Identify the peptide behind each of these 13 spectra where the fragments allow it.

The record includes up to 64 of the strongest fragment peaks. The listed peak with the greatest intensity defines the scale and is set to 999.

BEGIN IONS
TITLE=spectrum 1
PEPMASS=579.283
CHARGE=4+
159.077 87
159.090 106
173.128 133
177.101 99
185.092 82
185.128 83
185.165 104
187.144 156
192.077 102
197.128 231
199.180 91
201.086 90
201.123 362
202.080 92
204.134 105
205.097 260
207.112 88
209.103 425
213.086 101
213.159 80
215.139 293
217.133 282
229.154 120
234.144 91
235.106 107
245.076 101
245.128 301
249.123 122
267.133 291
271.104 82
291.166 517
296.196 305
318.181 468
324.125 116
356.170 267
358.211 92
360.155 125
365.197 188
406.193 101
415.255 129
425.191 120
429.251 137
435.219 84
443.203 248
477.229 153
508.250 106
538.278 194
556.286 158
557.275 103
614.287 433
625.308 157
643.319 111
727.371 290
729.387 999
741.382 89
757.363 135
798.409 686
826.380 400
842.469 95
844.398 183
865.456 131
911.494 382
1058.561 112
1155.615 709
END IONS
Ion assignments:
y10	1155.62
y7	798.41
y2	291.17
y5	614.29
b2	209.10
b8-H2O	826.38
y8	911.49
int SI	201.12
int PF	245.13
y6	727.37
int PF-CO	217.13
b3	356.17
b4	443.20
b5-H2O	538.28
b8	844.40
b5	556.29
b6-H2O	625.31
y4	477.23
int PFIA	429.25
b7	757.36
int SI-CO	173.13
int DPF	360.16
b4-H2O	425.19
y9	1058.56
b6	643.32
int FS	235.11
y1	204.13
y3	406.19
int DP	213.09
int ED	245.08
int SN	202.08
int PFI	358.21
int AE	201.09
int FS-CO	207.11
int SA	159.08
int IA	185.13
int DP-CO	185.09
Plausible peptides:
1. AHFSISNSAEDPFIAIHADSK[Carbamidomethyl] [0.55]
2. AHFSISNSAEDPFIAIHAD[Carbamidomethyl]SK [0.20]
The fragments leave the site open.
Measured neutral mass: 2313.103 Da

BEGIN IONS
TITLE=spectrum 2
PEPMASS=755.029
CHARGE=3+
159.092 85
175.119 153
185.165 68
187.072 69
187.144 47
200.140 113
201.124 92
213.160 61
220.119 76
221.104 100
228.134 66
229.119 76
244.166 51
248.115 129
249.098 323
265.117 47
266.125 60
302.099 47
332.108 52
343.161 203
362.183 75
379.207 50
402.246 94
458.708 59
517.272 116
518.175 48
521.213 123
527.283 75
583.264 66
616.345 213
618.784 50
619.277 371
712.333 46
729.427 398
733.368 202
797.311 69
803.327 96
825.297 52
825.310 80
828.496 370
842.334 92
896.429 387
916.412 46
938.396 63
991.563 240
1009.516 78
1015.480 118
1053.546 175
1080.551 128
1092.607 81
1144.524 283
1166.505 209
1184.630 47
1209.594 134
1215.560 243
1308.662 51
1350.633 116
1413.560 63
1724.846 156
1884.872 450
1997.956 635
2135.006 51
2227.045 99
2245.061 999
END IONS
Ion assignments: -
Plausible peptides: not identified
Measured neutral mass: 2262.065 Da

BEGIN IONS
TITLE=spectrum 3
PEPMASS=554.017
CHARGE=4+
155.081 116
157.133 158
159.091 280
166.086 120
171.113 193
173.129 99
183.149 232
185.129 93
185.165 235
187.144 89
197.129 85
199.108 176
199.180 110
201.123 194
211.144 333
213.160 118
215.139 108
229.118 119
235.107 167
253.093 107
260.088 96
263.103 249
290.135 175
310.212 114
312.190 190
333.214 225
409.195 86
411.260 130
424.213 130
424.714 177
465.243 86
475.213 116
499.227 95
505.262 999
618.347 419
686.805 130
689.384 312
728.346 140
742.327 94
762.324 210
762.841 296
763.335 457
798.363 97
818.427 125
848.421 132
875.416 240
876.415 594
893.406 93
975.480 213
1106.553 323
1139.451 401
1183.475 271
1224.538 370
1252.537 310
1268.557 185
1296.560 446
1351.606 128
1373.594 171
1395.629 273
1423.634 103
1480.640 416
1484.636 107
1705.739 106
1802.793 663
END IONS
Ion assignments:
y5	505.26
y17	1802.79
b12	1296.56
y6	618.35
y7	689.38
b13	1395.63
b11	1183.48
y3	333.21
a2	171.11
b3	312.19
a12	1268.56
b2	199.11
b4	411.26
y8	818.43
int PLV	310.21
y14-NH3	1484.64
y16	1705.74
int GDS	260.09
y14-H2O^2+	742.33
Plausible peptides:
1. TPLVPGFEC[Carbamidomethyl]SGIVEALGDSVK, carrying a calcium ion in place of two protons (+37.947 Da) at an undetermined site [0.90]
Measured neutral mass: 2212.039 Da

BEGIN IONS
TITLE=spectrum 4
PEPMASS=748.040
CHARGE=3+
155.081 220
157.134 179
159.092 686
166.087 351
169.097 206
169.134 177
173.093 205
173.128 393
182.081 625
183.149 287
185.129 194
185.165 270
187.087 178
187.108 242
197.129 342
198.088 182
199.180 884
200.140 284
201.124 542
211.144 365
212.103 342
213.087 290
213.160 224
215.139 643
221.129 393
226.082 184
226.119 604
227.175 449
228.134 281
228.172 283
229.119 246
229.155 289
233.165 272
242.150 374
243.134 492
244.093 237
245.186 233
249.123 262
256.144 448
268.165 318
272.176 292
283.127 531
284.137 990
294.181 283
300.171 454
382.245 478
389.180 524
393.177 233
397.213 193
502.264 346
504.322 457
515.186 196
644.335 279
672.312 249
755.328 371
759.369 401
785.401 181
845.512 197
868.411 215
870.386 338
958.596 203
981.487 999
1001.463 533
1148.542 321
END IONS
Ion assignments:
b9	981.49
a2	199.18
y8	1001.46
y3	382.25
b2	227.18
y6	759.37
y9	1148.54
int IGP	268.17
y5	644.34
y2	245.19
int DDFH	515.19
Plausible peptides:
1. IIGPLEDNELFNQDDFHLL [0.90]
Monoisotopic mass: 2241.0954 Da | Cleavages seen: 8 of 18 | Measured neutral mass: 2241.098 Da

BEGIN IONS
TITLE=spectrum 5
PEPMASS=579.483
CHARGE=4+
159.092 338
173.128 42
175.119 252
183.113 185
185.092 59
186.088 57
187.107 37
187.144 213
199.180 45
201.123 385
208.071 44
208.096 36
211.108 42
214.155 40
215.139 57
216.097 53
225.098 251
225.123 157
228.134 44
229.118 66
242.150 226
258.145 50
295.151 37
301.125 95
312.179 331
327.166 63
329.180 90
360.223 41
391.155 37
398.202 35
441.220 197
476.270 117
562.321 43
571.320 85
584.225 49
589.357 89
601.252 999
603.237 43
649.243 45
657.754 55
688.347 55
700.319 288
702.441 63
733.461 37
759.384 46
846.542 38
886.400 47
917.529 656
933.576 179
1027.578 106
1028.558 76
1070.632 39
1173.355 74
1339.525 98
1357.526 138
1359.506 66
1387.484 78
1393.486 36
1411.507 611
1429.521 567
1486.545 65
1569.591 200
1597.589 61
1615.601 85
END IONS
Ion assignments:
y4	601.25
b13-H2O	1411.51
b13	1429.52
a2	201.12
immonium W	159.09
y2	312.18
y5	700.32
y1	175.12
int TI-CO	187.14
y3	441.22
int TIN	329.18
b14	1615.60
b2	229.12
b14-H2O	1597.59
int NA	186.09
int TI	215.14
y10-H2O^2+	657.75
y4-NH3	584.23
y6	886.40
int IN	228.13
b2-H2O	211.11
y2-NH3	295.15
Plausible peptides:
1. EVTINADTTC[Carbamidomethyl]GNDWVC[Carbamidomethyl]EHR + a calcium ion in place of two protons (+37.947 Da) (site open) [0.40]
Measured neutral mass: 2313.903 Da

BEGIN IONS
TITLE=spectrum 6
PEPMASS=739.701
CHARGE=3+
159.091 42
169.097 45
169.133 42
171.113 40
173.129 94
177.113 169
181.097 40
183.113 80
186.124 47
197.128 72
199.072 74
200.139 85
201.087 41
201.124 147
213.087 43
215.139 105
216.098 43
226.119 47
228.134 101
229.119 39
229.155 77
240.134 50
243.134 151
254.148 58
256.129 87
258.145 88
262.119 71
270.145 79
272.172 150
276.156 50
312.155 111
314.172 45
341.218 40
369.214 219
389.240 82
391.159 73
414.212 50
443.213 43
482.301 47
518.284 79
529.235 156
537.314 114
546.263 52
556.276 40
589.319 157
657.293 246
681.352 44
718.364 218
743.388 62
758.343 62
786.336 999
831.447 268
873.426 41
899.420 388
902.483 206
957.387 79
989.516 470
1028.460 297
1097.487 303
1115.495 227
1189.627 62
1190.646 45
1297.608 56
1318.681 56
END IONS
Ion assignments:
b6	786.34
y9	989.52
b7	899.42
b9-H2O	1097.49
b8	1028.46
y7	831.45
b5	657.29
b9	1115.50
y6	718.36
y8	902.48
y5	589.32
b4	529.24
int EL	243.13
int SL	201.12
int EL-CO	215.14
int SL-CO	173.13
y2-H2O	258.15
y3	389.24
int SL-H2O	183.11
y4	518.28
a6	758.34
y11	1189.63
y12	1318.68
b11-H2O	1297.61
b3	414.21
y2	276.16
int AIE	314.17
int IEAE	443.21
int AE	201.09
Plausible peptides:
1. [Carbamidomethyl]-RAEDQELESLSAIEAELEK [0.60]
2. RAE[Carbamidomethyl]DQELESLSAIEAELEK [0.10]
The fragments leave the site open.
Measured neutral mass: 2216.081 Da

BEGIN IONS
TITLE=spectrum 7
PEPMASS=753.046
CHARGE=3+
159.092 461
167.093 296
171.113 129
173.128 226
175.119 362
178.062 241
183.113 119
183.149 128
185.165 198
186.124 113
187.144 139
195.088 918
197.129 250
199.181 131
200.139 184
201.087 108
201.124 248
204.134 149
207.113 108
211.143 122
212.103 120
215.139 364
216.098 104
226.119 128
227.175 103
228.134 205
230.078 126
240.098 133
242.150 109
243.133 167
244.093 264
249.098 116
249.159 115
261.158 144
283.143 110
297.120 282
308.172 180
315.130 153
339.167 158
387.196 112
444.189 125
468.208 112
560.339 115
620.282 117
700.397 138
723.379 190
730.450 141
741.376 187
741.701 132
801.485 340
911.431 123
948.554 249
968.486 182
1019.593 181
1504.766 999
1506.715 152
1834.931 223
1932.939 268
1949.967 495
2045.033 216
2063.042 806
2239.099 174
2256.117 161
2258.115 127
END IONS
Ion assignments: -
Plausible peptides: unknown
Measured neutral mass: 2256.116 Da

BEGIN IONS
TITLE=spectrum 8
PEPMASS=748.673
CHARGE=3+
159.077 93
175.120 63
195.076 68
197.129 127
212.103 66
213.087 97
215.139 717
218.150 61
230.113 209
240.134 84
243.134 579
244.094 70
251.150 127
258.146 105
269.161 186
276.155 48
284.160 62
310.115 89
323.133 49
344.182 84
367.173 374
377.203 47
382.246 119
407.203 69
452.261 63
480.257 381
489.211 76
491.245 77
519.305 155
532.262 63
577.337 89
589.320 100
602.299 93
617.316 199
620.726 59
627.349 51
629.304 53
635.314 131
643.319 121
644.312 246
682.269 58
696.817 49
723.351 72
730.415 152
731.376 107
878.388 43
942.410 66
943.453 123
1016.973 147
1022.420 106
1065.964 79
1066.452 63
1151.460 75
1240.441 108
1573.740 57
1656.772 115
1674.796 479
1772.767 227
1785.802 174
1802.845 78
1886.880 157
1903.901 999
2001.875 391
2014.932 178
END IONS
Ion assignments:
y16-H3PO4	1903.90
a2	215.14
b2	243.13
y14-H3PO4	1674.80
y16	2001.88
y14	1772.77
int TQ	230.11
y17-H3PO4^2+	1016.97
y2-H2O	258.15
b3	344.18
y17^2+	1065.96
y15-H3PO4	1802.85
y4	491.25
y12-H3PO4^2+	723.35
int EN	244.09
int TQ-H2O	212.10
b8-NH3	942.41
y13-H3PO4	1573.74
y2	276.16
y3	377.20
Plausible peptides:
1. IETQTQEEVRDS[Phospho]KENTEK [0.80]
Measured neutral mass: 2242.997 Da

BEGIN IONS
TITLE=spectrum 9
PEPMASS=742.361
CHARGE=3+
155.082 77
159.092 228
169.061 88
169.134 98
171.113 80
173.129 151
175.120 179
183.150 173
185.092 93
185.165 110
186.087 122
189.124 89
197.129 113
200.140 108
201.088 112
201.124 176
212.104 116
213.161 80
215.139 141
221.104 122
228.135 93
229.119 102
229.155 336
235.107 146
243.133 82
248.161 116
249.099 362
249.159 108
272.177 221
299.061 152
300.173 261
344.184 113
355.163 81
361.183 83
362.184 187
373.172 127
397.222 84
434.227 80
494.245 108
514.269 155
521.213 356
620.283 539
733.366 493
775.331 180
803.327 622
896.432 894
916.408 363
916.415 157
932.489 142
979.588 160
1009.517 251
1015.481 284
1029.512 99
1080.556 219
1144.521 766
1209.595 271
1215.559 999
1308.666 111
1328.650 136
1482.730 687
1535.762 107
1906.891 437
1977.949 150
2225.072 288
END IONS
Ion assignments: -
Plausible peptides: none found
Measured neutral mass: 2224.061 Da

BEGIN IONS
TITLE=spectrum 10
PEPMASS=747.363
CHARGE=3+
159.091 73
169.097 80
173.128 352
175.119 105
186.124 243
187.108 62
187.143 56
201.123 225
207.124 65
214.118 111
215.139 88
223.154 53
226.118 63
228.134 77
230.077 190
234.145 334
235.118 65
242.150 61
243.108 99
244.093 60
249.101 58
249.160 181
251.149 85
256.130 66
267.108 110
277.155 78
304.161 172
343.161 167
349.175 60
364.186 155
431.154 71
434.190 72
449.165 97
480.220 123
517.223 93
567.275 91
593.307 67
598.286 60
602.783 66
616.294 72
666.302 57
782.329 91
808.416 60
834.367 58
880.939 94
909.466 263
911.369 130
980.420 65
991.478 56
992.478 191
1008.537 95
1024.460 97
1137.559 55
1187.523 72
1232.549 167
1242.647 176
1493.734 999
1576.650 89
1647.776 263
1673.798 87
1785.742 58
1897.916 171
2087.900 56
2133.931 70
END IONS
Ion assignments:
y2	234.15
y15	1647.78
y8	909.47
a2	186.12
y11	1242.65
y17	1897.92
b11	1232.55
b3	343.16
b4	480.22
b2	214.12
y9	1008.54
y16^2+	880.94
y5	567.28
b15	1673.80
b5	593.31
b9-H2O	980.42
y3	349.18
y7	808.42
b12^2+	666.30
Plausible peptides:
1. NVEHLSASC[Carbamidomethyl]PHVTLQFADSK [0.99]
Monoisotopic mass: 2239.0692 Da | Cleavages seen: 11 of 19 | Measured neutral mass: 2239.067 Da

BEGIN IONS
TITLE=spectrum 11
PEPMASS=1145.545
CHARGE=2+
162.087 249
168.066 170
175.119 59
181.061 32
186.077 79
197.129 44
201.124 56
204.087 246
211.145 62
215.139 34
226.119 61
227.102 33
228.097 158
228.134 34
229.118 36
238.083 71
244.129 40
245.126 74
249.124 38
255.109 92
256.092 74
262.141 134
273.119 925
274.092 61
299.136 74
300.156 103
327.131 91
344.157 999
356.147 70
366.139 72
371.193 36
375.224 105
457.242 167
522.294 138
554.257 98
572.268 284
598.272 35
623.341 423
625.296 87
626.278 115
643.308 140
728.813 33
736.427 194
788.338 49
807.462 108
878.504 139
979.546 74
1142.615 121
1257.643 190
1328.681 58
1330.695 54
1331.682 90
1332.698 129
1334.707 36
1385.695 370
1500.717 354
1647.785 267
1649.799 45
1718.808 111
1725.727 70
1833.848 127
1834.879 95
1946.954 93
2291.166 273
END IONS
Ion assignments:
b3	344.16
b2	273.12
y5	623.34
y13	1385.70
y14	1500.72
b5	572.27
y15	1647.79
y6	736.43
y11	1257.64
b4	457.24
b6	643.31
y8	878.50
y4	522.29
y2	262.14
y17	1833.85
y10	1142.62
b6-NH3	626.28
y16	1718.81
y7	807.46
y3	375.22
int ALD	300.16
b5-H2O	554.26
y18	1946.95
b2-H2O	255.11
b3-NH3	327.13
b6-H2O	625.30
y9	979.55
a2	245.13
b2-NH3	256.09
y12	1328.68
int LD-CO	201.12
int IT-H2O	197.13
y2-H2O	244.13
int TF	249.12
int ALDA	371.19
int LD	229.12
int IT	215.14
Plausible peptides:
1. [Carbamidomethyl]-SQALDAFDGADYTAAITFLDK [0.55]
Measured neutral mass: 2289.075 Da

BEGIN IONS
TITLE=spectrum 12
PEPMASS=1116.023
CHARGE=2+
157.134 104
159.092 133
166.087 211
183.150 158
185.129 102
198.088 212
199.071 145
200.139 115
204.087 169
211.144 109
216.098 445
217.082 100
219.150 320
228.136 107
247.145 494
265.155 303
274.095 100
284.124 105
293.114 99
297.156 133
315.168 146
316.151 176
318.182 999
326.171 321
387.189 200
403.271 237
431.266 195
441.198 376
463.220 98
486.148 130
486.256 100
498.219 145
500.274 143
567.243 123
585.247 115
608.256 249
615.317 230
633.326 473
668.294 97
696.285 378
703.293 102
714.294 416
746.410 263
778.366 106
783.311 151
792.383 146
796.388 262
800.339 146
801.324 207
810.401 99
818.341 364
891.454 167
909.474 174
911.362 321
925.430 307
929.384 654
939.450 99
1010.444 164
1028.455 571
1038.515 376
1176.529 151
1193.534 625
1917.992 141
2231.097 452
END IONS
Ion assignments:
b3	318.18
y11	1193.53
b2	247.15
b6	633.33
int PIDD	441.20
b9	1038.52
int PID	326.17
a2	219.15
y2	265.16
b7	746.41
a4	403.27
b6-H2O	615.32
y1	166.09
int AISD	387.19
b4	431.27
int ISD	316.15
b8	909.47
b8-H2O	891.45
int SQV	315.17
int PIDDG	498.22
int SQV-H2O	297.16
y4-NH3	463.22
Plausible peptides:
1. FVAISDLYEPIDDGSESQVF [0.90]
Monoisotopic mass: 2230.0318 Da | Cleavages seen: 9 of 19 | Measured neutral mass: 2230.031 Da

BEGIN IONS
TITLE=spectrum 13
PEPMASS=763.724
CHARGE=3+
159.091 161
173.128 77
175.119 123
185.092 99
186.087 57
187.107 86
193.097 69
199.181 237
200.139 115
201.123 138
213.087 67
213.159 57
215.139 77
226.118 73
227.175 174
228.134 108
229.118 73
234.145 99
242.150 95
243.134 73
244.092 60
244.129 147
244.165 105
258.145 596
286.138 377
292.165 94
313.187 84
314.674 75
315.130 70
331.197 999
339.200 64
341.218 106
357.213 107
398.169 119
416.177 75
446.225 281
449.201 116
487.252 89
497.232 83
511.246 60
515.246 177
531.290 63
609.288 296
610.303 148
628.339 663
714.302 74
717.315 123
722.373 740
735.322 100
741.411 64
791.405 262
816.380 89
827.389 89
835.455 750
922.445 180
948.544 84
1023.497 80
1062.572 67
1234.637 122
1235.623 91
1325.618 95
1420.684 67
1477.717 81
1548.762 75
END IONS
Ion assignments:
y3	331.20
y7	835.46
y6	722.37
y5	609.29
y4	446.23
int LI-CO	199.18
b6	515.25
int LI	227.18
a3	244.13
y11	1234.64
b5-H2O	398.17
int NI-CO	200.14
int NI	228.13
int SGVL	357.21
int NII	341.22
int PS	185.09
y2	234.15
int IAG	242.15
a6	487.25
int VS	187.11
y8	948.54
y3-H2O	313.19
b6-H2O	497.23
y14	1477.72
b5	416.18
y15	1548.76
int AGGE	315.13
y13	1420.68
int DP	213.09
b8	741.41
int GGE	244.09
int AGG	186.09
int VL	213.16
Plausible peptides:
1. GDVSGVLIAGGEN[Deamidated]GNIILYDPSK [0.95]
Monoisotopic mass: 2288.1536 Da | Cleavages seen: 13 of 22 | Measured neutral mass: 2288.150 Da

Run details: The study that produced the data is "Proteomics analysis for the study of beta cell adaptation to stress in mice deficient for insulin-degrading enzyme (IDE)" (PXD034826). Sample source (organism): Mus musculus. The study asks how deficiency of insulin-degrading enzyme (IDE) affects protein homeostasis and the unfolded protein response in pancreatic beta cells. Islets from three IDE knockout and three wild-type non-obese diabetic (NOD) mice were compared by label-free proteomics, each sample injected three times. Proteins were cut into peptides with trypsin. The instrument was timsTOF. The peak lists were processed by MaxQuant, which moves fragments of known charge to their 1+ m/z.